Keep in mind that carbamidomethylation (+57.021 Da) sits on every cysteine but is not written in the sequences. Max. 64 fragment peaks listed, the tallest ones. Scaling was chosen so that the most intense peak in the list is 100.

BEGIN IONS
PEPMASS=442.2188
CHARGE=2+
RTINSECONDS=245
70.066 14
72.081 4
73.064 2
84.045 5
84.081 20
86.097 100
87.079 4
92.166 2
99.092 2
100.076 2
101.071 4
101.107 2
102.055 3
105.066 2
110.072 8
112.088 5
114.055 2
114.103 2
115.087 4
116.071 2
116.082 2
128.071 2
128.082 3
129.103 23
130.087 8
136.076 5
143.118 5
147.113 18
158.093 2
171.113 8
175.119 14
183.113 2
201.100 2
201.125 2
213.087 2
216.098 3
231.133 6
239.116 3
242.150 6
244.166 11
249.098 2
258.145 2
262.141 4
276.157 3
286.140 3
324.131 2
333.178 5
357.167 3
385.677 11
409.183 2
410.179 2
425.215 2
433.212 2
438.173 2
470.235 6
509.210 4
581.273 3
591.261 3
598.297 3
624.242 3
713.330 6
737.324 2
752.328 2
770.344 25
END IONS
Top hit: LGDQHADK (confident)
Modified residues: none; Mass error: +4.0 ppm; Matched intensity: 67%; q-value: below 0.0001; Measured neutral mass: 882.423 Da
Assignments:
  147.113 y1
  262.141 y2
  333.178 y3
  470.235 y4
  598.297 y5
  713.330 y6
  357.167 y6²⁺
  770.344 y7
  385.677 y7²⁺
  171.113 b2
  286.140 b3
  737.324 b7
  129.103 y1-H2O
  130.087 y1-NH3
  581.273 y5-NH3
  752.328 y7-H2O
  143.118 a2
  258.145 a3
  433.212 precursor-H2O²⁺
  324.131 internal-HAD
  438.173 internal-GDQH
  84.045 Q-NH3 immonium
  84.081 K-NH3 immonium
  86.097 L/I immonium
  101.071 Q immonium
  101.107 K immonium
  110.072 H immonium

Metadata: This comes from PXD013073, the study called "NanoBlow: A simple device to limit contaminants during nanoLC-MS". Sample species: Mus musculus. Recorded for this sample: material: brain tryptic digest; dose: 100 ng peptide injected. The proteins had been digested by trypsin. MS instrument: Q Exactive | fragmentation: HCD.